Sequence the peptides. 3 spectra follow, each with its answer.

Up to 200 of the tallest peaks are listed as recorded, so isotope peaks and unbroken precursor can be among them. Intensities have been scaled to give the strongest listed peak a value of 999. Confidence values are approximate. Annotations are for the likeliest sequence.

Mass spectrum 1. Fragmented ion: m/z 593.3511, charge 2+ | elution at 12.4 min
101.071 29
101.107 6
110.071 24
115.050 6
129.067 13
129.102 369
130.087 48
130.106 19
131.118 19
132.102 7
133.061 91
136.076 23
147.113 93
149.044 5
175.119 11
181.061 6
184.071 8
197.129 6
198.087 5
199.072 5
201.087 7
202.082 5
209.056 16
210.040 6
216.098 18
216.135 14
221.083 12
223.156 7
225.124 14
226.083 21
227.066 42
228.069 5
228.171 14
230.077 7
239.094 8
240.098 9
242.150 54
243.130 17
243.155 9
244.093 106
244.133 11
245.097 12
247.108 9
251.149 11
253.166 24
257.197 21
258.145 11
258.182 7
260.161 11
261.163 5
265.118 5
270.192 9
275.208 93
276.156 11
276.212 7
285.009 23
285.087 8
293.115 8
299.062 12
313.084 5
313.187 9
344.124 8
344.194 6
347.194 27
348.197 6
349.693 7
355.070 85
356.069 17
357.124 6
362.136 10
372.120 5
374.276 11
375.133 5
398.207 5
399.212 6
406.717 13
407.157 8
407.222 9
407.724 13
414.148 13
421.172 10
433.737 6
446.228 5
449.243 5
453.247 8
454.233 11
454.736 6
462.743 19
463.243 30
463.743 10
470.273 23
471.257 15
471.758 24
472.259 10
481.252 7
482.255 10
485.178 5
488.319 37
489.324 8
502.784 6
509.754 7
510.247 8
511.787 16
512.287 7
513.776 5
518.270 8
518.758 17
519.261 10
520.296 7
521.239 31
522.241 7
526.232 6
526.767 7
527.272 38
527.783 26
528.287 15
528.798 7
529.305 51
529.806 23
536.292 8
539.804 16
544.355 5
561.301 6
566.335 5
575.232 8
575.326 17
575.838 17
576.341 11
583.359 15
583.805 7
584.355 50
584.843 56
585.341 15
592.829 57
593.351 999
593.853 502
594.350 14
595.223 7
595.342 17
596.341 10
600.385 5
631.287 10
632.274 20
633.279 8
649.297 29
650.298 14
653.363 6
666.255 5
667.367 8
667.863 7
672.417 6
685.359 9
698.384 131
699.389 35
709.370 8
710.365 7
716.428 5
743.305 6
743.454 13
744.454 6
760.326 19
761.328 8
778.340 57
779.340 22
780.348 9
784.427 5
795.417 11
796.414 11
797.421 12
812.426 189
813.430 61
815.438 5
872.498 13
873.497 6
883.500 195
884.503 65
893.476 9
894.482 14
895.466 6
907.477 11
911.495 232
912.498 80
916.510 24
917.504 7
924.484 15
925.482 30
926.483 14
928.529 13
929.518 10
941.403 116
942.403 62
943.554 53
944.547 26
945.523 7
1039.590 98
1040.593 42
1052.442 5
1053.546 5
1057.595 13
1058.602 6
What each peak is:
- 593.35: precursor++
- 593.85: precursor++ 13C
- 129.10: y1-H2O
- 911.50: b8
- 883.50: a8
- 812.43: b7
- 698.38: b6
- 1039.59: b9
- 147.11: y1
- 275.21: y2
- 912.50: b8 13C
- 884.50: a8 13C
- 813.43: b7 13C
- 584.84: precursor-NH3++
- 130.09: y1-NH3
- 1040.59: b9 13C
- 488.32: y4
- 699.39: b6 13C
- 916.51: y8
- 253.17: b2-NH3
- 470.27: b4
- 257.20: y2-H2O
- 130.11: y1-H2O 13C
- 511.79: b9-NH3++
- 585.34: precursor-NH3++ 13C
- 583.36: b5
- 594.35: precursor++ 13C2
- 406.72: b7++
- 374.28: y3
- 270.19: b2
- 407.22: b7++ 13C
- 893.48: b8-H2O
- 489.32: y4 13C
- 453.25: b4-NH3
- 258.18: y2-NH3
- 276.21: y2 13C
- 512.29: b9-NH3++ 13C
- 520.30: b9++
- 349.69: b6++
- 101.11: K immonium
- 716.43: y6
- 398.21: b7-NH3++
- 784.43: a7
- 566.34: b5-NH3
Possible sequences:
1. LRAEIDNVKK (confident)
Modifications: none; Calculated monoisotopic mass: 1184.6877 Da; Explained intensity: 60%; Species: Homo sapiens

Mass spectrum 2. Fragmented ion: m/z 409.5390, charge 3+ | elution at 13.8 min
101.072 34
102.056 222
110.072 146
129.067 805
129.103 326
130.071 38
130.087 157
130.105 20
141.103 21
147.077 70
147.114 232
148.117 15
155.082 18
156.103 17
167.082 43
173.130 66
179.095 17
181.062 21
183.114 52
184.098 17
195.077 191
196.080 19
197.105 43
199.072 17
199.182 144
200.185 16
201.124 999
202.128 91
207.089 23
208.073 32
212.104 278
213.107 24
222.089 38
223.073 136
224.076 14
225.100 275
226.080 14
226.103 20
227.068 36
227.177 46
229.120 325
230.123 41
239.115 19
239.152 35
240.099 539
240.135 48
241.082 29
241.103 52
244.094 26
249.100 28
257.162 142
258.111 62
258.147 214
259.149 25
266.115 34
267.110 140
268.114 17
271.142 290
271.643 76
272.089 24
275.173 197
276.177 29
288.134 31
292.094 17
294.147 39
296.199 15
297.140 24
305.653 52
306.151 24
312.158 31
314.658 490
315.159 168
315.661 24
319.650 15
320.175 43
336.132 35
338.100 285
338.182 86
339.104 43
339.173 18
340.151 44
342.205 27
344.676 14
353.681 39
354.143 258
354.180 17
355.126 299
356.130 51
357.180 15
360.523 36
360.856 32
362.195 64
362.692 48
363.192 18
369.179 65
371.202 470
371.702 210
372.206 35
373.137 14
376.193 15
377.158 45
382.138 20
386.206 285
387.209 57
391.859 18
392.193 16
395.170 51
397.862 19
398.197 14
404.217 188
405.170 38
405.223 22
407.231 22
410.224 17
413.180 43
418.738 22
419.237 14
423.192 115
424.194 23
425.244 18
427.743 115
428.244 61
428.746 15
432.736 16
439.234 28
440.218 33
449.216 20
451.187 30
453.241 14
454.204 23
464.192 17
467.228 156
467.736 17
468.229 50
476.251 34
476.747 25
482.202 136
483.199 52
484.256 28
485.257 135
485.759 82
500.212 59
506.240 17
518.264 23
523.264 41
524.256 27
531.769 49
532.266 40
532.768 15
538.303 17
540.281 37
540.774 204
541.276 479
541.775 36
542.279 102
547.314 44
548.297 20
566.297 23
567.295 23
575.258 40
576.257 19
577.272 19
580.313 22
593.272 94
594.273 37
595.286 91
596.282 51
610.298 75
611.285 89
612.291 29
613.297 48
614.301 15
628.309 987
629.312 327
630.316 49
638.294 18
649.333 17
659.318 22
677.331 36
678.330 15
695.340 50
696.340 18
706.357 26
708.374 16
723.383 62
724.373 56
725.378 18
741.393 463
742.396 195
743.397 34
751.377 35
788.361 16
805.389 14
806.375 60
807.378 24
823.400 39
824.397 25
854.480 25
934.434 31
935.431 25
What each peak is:
- 201.12: int. LS
- 628.31: y5
- 240.10: b2-H2O
- 314.66: y5++
- 541.28: y4
- 371.20: y6++
- 741.39: y6
- 629.31: y5 13C
- 129.10: y1-H2O
- 229.12: int. DL
- 355.13: b3-H2O
- 271.14: y4++
- 386.21: y3-H2O
- 225.10: int. SH
- 354.14: int. SHE
- 147.11: y1
- 102.06: a1
- 258.15: y2-NH3
- 371.70: y6++ 13C
- 540.77: y9-NH3++
- 275.17: y2
- 742.40: y6 13C
- 404.22: y3
- 315.16: y5++ 13C
- 130.09: y1-NH3
- 467.23: int. LSHE
- 110.07: H immonium
- 199.18: int. LL-CO
- 257.16: y2-H2O
- 267.11: int. HE
- 482.20: int. SHEQ
- 485.26: y8++
- 427.74: y7++
- 542.28: y4 13C
- 202.13: int. LS 13C
- 611.29: y5-NH3
- 338.18: int. LSH
- 485.76: y8++ 13C
- 271.64: y4++ 13C
- 610.30: y5-H2O
- 173.13: int. LS-CO
- 362.20: y6-H2O++
- 723.38: y6-H2O
- 258.11: b2
- 428.24: y7++ 13C
- 806.38: b7-NH3
- 387.21: y3-H2O 13C
- 724.37: y6-NH3
- 305.65: y5-H2O++
- 183.11: int. LS-H2O
- 241.10: b2-H2O 13C
- 356.13: b3-H2O 13C
- 395.17: int. HEQ
- 468.23: int. LSHE 13C
- 630.32: y5 13C2
- 227.18: int. LL
- 377.16: int. HEQ-H2O
- 197.11: int. SH-CO
- 320.18: int. LSH-H2O
- 523.26: y4-H2O
- 230.12: int. DL 13C
- 823.40: b7
- 540.28: y9-H2O++
- 336.13: int. SHE-H2O
- 372.21: y6++ 13C2
- 101.07: Q immonium
- 743.40: y6 13C2
- 476.25: y8-H2O++
- 934.43: b8-H2O
- 612.29: y5-NH3 13C
- 276.18: y2 13C
- 241.08: b2-NH3
- 249.10: int. HE-H2O
- 342.21: int. DLL
- 244.09: int. QD
- 259.15: y2-NH3 13C
- 935.43: b8-H2O 13C
- 854.48: y7
- 824.40: b7 13C
- 315.66: y5++ 13C2
- 807.38: b7-NH3 13C
- 207.09: int. SH-H2O
- 405.22: y3 13C
- 418.74: y7-H2O++
- 130.11: y1-H2O 13C
- 226.10: int. SH 13C
- 239.12: int. HE-CO
- 725.38: y6-NH3 13C
- 268.11: int. HE 13C
- 200.19: int. LL-CO 13C
- 148.12: y1 13C
- 357.18: int. QDL
- 428.75: y7++ 13C2
- 805.39: b7-H2O
- 373.14: b3
- 419.24: y7-H2O++ 13C
Possible sequences:
1. EQDLLSHEQK (confident)
Modifications: none; Calculated monoisotopic mass: 1225.5939 Da; Explained intensity: 73%; Species: Homo sapiens

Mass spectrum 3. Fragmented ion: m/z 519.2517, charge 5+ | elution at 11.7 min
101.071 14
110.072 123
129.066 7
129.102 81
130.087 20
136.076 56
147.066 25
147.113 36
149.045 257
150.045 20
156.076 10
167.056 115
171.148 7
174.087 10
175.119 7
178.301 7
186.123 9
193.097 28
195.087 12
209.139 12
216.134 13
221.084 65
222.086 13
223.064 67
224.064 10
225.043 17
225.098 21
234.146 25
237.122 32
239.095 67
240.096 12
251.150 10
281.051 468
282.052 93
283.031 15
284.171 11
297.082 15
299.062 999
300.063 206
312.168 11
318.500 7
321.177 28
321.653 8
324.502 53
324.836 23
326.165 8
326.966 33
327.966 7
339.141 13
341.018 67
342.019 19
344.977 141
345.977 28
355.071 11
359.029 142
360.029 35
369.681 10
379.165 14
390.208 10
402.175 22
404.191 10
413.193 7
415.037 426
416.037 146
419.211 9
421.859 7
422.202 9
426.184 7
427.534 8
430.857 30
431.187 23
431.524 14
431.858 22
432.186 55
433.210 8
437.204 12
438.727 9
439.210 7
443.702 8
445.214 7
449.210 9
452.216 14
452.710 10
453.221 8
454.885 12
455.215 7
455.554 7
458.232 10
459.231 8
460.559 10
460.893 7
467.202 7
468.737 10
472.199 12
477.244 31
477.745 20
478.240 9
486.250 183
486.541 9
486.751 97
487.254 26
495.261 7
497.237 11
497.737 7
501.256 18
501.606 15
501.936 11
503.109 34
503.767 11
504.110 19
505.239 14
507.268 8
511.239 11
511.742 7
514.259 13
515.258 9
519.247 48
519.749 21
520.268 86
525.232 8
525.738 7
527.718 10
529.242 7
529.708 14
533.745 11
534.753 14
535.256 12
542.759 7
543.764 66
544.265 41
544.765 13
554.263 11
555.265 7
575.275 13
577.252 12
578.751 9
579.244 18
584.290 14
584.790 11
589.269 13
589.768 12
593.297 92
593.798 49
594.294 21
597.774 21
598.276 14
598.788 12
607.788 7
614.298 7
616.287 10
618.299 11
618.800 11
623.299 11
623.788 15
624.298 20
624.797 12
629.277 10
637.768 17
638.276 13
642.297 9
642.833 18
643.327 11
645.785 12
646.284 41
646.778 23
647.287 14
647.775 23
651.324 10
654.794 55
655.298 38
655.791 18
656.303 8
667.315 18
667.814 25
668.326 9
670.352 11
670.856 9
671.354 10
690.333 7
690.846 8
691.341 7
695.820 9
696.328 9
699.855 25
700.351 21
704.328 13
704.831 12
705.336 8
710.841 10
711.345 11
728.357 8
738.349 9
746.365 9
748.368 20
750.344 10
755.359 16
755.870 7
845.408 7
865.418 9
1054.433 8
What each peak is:
- 486.25: y8++
- 110.07: H immonium
- 486.75: y8++ 13C
- 593.30: y10++
- 129.10: y1-H2O
- 543.76: y9++
- 136.08: Y immonium
- 654.79: b11++
- 324.50: y8+++
- 593.80: y10++ 13C
- 544.27: y9++ 13C
- 646.28: b11-NH3++
- 655.30: b11++ 13C
- 147.11: y1
- 477.24: y8-H2O++
- 321.18: y3
- 487.25: y8++ 13C2
- 234.15: y2
- 699.86: y12++
- 324.84: y8+++ 13C
- 597.77: b10++
- 594.29: y10++ 13C2
- 225.10: b4-H2O++
- 700.35: y12++ 13C
- 130.09: y1-NH3
- 477.75: y8-H2O++ 13C
- 642.83: y11++
- 598.28: b10++ 13C
- 452.22: b8++
- 534.75: y9-H2O++
- 505.24: int. YQNV
- 584.29: y10-H2O++
- 101.07: Q immonium
- 589.27: b10-NH3++
- 544.77: y9++ 13C2
- 216.13: y2-H2O
- 514.26: int. VREE
- 704.33: b12++
- 339.14: b3
- 704.83: b12++ 13C
- 535.26: y9-H2O++ 13C
- 589.77: b10-NH3++ 13C
- 645.79: b11-H2O++
- 584.79: y10-H2O++ 13C
- 533.75: b9++
- 174.09: a2
- 458.23: y4
- 695.82: b12-NH3++
- 515.26: int. VREE 13C
- 696.33: b12-NH3++ 13C
- 705.34: b12++ 13C2
- 525.23: b9-NH3++
- 443.70: b8-NH3++
- 690.85: y12-H2O++
- 845.41: y14++
- 467.20: b4
- 525.74: b9-NH3++ 13C
Possible sequences:
1. NSHQNKGHYQNVVDVREEHSSK (confident)
Modifications: none; Calculated monoisotopic mass: 2591.2225 Da; Explained intensity: 25%; Species: Homo sapiens

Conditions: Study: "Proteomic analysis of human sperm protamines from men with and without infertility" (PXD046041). In terms of species, the sample is from Homo sapiens. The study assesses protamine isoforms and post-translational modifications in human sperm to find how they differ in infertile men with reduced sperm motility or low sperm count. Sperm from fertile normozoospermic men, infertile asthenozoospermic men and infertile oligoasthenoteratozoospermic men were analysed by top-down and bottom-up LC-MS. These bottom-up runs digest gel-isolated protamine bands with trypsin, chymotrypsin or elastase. Hypotonic sperm lysis, reduction/alkylation, HCl acid extraction and TCA precipitation of protamines; SDS-PAGE protamine 1/2 bands digested with trypsin, chymotrypsin or elastase; nanoLC C18 30 min gradient, Orbitrap Fusion Lumos data-dependent MS/MS. Proteins were subjected to digestion with trypsin. Instrument for these spectra: Orbitrap Fusion Lumos.